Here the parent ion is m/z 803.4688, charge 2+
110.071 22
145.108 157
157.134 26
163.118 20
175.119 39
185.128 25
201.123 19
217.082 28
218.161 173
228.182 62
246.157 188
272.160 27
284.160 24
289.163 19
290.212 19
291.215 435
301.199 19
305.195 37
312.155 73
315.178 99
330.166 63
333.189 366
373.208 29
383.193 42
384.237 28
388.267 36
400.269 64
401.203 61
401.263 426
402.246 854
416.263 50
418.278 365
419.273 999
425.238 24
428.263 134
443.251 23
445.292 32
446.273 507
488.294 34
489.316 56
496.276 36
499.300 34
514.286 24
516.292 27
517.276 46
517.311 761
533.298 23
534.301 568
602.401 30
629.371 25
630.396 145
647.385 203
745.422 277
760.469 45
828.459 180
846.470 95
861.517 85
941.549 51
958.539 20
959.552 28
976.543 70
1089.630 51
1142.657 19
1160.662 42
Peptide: [iTRAQ4plex]-TSIAIDTIIN[Deamidated]QK[iTRAQ4plex]
Reliability: confident
Other possibilities: none in contention
Formula: C65[13C]6H124N16[15N]2O23 | Mass error: +0.1 ppm | Explained intensity: 92% | Bond coverage: 11 of 11 | Observed mass: 1604.923 Da | Order taken from the database: none
Fragment matches: intact tag 145.108, int IA-CO 157.134, int IA 185.128, int SI 201.123, int DT 217.082, a_1 218.161, b_1 246.157, int SIA 272.160, y_1 291.215, a_2 305.195, int IDT-H2O 312.155, b_2-H2O 315.178, int IDT 330.166, b_2 333.189, int AIDT 401.203, y_2-H2O 401.263, y_2-NH3 402.246, a_3 418.278, y_2 419.273, b_3-H2O 428.263, int IDTI 443.251, b_3 446.273, a_4 489.316, b_4-H2O 499.300, y_3-H2O 516.292, y_3-NH3 517.276, b_4 517.311, y_3 534.301, a_5 602.401, y_4-H2O 629.371, b_5 630.396, y_4 647.385, b_6 745.422, y_5 760.469, b_7-H2O 828.459, b_7 846.470, y_6 861.517, b_8-H2O 941.549, y_7-H2O 958.539, b_8 959.552, y_7 976.543, y_8 1089.630, y_9-H2O 1142.657, y_9 1160.662

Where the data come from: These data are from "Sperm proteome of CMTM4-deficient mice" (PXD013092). The sample material stems from Mus musculus. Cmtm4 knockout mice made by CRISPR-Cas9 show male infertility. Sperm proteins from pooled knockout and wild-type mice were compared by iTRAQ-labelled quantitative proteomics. Conditions of this sample: material: sperm; itraq mix: Cmtm4 knockout and wild type. Protein digestion was performed with trypsin. These spectra were measured on Q Exactive.